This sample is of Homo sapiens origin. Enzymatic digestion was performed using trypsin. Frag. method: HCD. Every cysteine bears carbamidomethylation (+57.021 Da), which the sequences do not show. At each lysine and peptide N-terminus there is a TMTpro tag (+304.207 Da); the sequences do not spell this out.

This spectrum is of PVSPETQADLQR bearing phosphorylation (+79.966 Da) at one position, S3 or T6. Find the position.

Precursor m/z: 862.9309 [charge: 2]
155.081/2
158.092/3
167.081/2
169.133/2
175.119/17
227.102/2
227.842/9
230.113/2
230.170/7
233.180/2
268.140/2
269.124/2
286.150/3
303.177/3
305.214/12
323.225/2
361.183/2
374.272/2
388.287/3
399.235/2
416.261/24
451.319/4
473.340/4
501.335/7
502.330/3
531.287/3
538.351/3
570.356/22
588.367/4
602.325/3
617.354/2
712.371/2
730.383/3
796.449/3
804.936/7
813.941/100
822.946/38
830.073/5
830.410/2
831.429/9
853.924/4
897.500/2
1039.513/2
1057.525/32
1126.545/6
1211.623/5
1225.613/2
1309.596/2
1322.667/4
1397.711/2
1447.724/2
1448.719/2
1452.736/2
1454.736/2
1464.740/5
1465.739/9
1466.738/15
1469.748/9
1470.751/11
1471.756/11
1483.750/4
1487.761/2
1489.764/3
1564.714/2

S3 bears the modification, and the peptide is PVS(+79.97)PETQADLQR. On the basis of y7 at 831.429 and y9 at 1057.525, the site that fits is S3, not T6.

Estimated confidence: 0.99
Ion assignments:
ion	m/z
parent-H3PO4(2+)	813.941
y9	1057.525
y3	416.261
b3-H3PO4	570.356
y1	175.119
whole tag	305.214
y7	831.429
b2	501.335
y10-H3PO4	1126.545
b9-H3PO4	1211.623
a2	473.340
parent-H2O(2+)	853.924
b5-H3PO4	796.449
y6	730.383
y5	602.325
y2-NH3	286.150
y1-NH3	158.092
y4	531.287
y2	303.177
y11-H3PO4	1225.613
int. TQ	230.113
int. PE	227.102
b6-H3PO4	897.500
b9	1309.596
y6-H2O	712.371
y3-NH3	399.235
a1	374.272
y9-H2O	1039.513